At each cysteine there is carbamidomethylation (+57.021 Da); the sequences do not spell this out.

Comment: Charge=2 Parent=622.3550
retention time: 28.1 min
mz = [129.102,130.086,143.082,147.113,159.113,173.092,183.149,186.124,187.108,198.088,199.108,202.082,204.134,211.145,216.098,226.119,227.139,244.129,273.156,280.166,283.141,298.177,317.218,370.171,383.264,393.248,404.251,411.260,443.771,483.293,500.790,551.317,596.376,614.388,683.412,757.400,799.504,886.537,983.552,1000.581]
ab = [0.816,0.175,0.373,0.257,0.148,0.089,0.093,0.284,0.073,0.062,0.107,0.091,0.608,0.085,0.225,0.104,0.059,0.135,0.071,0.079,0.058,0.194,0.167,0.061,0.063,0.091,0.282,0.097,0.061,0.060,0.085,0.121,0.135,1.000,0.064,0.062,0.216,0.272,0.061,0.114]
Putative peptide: AATNSGKPLSLGK
Reliability: firm
Modifications: none
Calculated monoisotopic mass: 1242.6932 Da
Precursor error: +1.8 ppm
Share of listed intensity explained: 89%
Bond coverage: 9 of 12
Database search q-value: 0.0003
Protein match: Lipoprotein, putative (TDE_1584, Q73MC5)
Protein positions: 181-193
Taxon: Treponema denticola
Observed mass: 1242.695 Da
Residues whose order the peaks leave open: G6-K7, P8-L9
Fragment assignments:
y6 614.388
y1-H2O 129.102
y2 204.134
b2 143.082
y2-H2O 186.124
y4 404.251
y9 886.537
y1 147.113
TN internal 216.098
y8 799.504
PLS internal 298.177
y1-NH3 130.086
y3 317.218
b3 244.129
y6-H2O 596.376
y11++ 551.317
y10 1000.581
b3-H2O 226.119
PLSL internal 411.260
PL-CO internal 183.149
NS internal 202.082
AT internal 173.092
PL internal 211.145
y10++ 500.790
PLS-H2O internal 280.166
y2-NH3 187.108
SGK internal 273.156
TN-H2O internal 198.088
y9++ 443.771
y10-NH3 983.552

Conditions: Sample origin: Treponema denticola ATCC 35405. Sample details: strain: ATCC 35405. Proteins were cut into peptides with trypsin. Instrument and fragmentation method: Q Exactive, HCD.